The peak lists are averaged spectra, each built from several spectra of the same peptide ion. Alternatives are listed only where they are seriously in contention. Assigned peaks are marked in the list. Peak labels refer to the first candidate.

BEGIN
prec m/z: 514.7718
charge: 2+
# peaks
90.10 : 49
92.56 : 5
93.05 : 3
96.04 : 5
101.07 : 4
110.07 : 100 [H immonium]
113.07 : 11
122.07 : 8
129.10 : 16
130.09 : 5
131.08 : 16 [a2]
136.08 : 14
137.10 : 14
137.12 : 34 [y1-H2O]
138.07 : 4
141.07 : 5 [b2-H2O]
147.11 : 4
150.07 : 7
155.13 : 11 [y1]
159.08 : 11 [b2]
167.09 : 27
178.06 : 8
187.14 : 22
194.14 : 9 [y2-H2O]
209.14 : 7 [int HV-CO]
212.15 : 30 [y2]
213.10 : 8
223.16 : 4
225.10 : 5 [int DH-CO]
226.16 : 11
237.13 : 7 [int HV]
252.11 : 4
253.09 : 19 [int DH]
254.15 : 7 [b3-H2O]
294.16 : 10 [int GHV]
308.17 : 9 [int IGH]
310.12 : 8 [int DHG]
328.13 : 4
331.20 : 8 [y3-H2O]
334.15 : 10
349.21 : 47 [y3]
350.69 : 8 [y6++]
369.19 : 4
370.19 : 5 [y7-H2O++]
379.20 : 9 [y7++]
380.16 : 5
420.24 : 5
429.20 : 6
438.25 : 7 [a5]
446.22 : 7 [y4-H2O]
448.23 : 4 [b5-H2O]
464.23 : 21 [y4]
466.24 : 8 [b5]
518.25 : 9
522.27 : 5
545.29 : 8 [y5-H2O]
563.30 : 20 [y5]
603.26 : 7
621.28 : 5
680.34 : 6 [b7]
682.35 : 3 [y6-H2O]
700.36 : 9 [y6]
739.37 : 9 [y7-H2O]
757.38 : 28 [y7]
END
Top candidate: GTIGHVDHGK(+8) - 99%
PTMs: a heavy SILAC label on K10; Chemical formula: C37[13C]6H69N13[15N]2O14; Calculated monoisotopic mass: 1027.5290 Da; Explained intensity: 63%; Bonds covered: 8 of 9; Residues whose order the peaks leave open: G1-T2

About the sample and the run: Source species: Escherichia coli. Precursor fragmentation: HCD.